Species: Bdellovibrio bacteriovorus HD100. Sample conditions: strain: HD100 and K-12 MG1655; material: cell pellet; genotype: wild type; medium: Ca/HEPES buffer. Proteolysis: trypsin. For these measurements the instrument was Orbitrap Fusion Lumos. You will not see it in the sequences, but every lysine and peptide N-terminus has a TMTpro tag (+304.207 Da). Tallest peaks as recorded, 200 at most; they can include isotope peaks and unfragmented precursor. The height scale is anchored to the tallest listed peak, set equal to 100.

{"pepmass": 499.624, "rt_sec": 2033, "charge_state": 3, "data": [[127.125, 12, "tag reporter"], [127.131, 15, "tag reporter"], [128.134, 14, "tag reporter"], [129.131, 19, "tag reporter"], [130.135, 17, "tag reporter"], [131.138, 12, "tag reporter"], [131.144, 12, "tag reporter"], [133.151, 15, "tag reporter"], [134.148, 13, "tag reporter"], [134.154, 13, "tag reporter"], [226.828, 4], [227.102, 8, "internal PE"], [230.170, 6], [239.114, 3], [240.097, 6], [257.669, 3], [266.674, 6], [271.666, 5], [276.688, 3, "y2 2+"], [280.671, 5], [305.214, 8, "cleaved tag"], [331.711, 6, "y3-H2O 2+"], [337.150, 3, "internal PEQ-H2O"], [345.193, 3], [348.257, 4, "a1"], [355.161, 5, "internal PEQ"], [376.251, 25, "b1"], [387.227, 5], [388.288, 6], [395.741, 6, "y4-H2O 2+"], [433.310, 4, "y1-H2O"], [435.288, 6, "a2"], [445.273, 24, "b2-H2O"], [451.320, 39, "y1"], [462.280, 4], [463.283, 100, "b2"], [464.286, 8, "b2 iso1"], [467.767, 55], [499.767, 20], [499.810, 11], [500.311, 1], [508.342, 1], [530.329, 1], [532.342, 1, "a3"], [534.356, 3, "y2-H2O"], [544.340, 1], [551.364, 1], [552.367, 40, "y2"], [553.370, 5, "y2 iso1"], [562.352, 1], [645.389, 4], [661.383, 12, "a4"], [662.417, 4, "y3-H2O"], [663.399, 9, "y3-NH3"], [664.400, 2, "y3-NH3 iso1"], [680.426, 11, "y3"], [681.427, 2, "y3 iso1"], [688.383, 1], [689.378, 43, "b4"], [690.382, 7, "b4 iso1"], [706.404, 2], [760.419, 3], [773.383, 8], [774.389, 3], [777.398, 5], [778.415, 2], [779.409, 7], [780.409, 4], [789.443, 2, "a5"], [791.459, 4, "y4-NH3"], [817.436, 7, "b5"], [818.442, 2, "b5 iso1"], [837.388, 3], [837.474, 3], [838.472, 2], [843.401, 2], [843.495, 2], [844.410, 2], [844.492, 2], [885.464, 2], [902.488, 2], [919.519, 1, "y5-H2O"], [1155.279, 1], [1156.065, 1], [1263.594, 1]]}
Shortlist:
1. ASPEQQTK - 99%
Molecular formula: C52[13C]14H111N13[15N]4O21
Monoisotopic mass: 1495.8492 Da
Matched intensity: 73%
Backbone bonds with an ion: 6 of 7
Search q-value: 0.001
Taxon: Bdellovibrio bacteriovorus